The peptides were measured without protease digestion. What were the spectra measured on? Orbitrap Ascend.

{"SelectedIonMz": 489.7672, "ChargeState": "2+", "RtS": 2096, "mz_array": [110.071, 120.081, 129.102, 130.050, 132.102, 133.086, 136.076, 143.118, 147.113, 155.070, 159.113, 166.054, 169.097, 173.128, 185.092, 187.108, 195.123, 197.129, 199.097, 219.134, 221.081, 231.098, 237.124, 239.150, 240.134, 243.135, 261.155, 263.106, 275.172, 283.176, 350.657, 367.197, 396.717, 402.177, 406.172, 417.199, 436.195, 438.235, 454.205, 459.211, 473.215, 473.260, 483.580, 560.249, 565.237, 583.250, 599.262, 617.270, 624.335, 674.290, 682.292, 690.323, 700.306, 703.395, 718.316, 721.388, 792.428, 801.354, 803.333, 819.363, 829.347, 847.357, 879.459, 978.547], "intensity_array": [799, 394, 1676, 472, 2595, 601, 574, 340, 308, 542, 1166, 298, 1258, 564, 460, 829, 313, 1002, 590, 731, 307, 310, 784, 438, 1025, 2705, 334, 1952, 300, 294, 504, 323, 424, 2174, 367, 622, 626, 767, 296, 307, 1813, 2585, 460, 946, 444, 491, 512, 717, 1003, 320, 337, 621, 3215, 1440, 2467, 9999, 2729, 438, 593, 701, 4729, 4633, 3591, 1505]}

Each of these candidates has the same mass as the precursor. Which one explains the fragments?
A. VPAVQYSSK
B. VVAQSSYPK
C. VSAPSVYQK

Option C: VSAPSVYQK. b and y ions matched: 3 for A, 2 for B and 9 for C.

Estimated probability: 0.99
Assignments: {"129.102": "y1-H2O+", "136.076": "Imm-Y", "147.113": "y1+", "159.113": "a2+", "169.097": "b2-H2O+", "187.108": "b2+", "240.134": "b3-H2O+", "275.172": "y2+", "396.717": "y7++", "438.235": "y3+", "624.335": "y5+", "721.388": "y6+", "792.428": "y7+", "879.459": "y8+"}